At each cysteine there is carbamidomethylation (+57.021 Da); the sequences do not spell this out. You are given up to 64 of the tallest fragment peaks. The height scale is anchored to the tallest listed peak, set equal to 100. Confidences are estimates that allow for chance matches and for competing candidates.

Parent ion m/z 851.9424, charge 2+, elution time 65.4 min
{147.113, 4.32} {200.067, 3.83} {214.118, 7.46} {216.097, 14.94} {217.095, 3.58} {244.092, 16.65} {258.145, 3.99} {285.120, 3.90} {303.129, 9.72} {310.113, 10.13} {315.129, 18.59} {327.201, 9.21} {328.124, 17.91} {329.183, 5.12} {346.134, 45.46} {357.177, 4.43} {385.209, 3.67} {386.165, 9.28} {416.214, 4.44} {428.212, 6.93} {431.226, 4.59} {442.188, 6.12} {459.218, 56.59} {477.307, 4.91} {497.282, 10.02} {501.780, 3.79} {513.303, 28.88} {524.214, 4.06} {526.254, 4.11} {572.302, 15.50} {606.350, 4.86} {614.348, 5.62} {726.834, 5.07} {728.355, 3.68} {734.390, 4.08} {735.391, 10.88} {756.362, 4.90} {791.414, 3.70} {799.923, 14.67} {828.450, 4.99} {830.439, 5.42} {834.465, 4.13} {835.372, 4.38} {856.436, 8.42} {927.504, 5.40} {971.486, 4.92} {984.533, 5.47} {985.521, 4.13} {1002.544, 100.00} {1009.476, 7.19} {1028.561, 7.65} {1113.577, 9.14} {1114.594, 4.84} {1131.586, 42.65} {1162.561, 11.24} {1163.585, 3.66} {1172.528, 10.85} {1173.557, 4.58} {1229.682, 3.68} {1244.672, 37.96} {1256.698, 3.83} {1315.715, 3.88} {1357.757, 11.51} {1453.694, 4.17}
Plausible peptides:
* [+43.0058]-SSQLLEPAVEETTKK, probability 99%
Mods: carbamylation on the N-terminus | Chemical formula: C72H123N19O28 | Theoretical neutral mass: 1701.8785 Da | Backbone bonds with an ion: 9 of 14 | Organism: Homo sapiens | Neutral mass: 1701.870 Da | Stretches of unproven order: S1-Q3, P7-A8, T12-K14
Annotated peaks: y(1) = 147.113; y(4) = 477.307; y(5) = 606.350; y(6) = 735.391; y(7) = 834.465; y(9) = 1002.544; y(9)²⁺ = 501.780; y(10) = 1131.586; y(11) = 1244.672; y(12) = 1357.757; b(3) = 346.134; b(4) = 459.218; b(5) = 572.302; y(9)-H2O = 984.533; y(9)-NH3 = 985.521; y(10)-H2O = 1113.577; b(2)-H2O = 200.067; b(3)-H2O = 328.124; b(4)-NH3 = 442.188; a(4) = 431.226; internal SQ = 216.097; internal SQL = 329.183; internal PAVEE = 526.254

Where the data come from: The biological material was derived from Homo sapiens. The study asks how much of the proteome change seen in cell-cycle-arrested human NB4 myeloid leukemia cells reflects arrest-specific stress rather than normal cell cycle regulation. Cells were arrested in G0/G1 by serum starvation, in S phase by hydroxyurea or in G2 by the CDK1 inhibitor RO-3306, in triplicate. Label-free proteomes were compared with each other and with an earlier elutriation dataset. Sample details: strain: NB4; material: cells; medium: RPMI-1640; method: label-free nanoLC-MS/MS, Q Exactive, Top10 HCD. Peptides were generated by digestion with trypsin. Peptide fragmentation: HCD.